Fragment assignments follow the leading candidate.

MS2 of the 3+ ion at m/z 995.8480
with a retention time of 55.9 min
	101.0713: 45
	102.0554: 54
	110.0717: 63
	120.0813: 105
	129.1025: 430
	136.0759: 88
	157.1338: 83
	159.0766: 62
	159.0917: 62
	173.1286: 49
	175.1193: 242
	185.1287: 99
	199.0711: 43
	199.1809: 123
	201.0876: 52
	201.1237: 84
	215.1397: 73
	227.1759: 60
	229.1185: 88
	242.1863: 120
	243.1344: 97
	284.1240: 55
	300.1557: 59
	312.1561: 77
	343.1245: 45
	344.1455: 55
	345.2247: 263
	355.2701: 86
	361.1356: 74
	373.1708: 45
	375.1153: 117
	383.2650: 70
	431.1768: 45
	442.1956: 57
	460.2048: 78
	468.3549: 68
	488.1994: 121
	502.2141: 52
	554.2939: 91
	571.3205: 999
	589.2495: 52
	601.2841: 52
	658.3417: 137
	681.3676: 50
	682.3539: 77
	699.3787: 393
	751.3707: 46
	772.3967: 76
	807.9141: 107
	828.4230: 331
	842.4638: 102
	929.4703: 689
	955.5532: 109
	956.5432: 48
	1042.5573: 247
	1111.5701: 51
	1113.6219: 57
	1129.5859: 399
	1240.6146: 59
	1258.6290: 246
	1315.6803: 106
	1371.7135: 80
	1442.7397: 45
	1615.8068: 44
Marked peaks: 175.1193 = y1 | 345.2247 = y3 | 571.3205 = y5 | 699.3787 = y6 | 828.4230 = y7 | 929.4703 = y8 | 1129.5859 = y10 | 1258.6290 = y11 | 1371.7135 = y12 | 1442.7397 = y13 | 242.1863 = b2 | 355.2701 = b3 | 468.3549 = b4 | 842.4638 = b8 | 955.5532 = b9 | 1113.6219 = b11 | 1315.6803 = b13 | 658.3417 = b13(2+) | 772.3967 = b15(2+) | 807.9141 = b16(2+) | 554.2939 = y5-NH3 | 681.3676 = y6-H2O | 682.3539 = y6-NH3 | 1111.5701 = y10-H2O | 1240.6146 = y11-H2O | 157.1338 = AL-CO internal | 159.0766 = SA internal | 173.1286 = IS-CO internal | 185.1287 = AL internal | 199.1809 = LI-CO internal | 201.0876 = EA internal | 201.1237 = IS internal | 215.1397 = LT internal | 227.1759 = LI internal | 229.1185 = DI internal | 243.1344 = LE internal | 284.1240 = PEG internal | 300.1557 = VEA internal | 344.1455 = DDI internal | 361.1356 = SASD internal | 373.1708 = IGSD internal | 375.1153 = GSDD internal | 431.1768 = SDDI internal | 101.0713 = Q immonium | 102.0554 = E immonium
Candidate peptides:
1. LKLIGSDDISASDVEALESLTEQPEGLR (very strong)
Modifications: none; Matched intensity: 78%; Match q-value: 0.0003; Neutral mass: 2984.522 Da; Residues the ladder does not order: L1-K2, G5-D8, S10-A11, S12-D13, V14-E15, S19-L20, P24-E25, G26-L27

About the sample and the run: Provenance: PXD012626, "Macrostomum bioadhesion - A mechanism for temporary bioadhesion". Organism(s): Macrostomum lignano. Sample conditions: strain: DV1. The digestion used trypsin. Mass spectrometer: Q Exactive. Fragmentation method: HCD.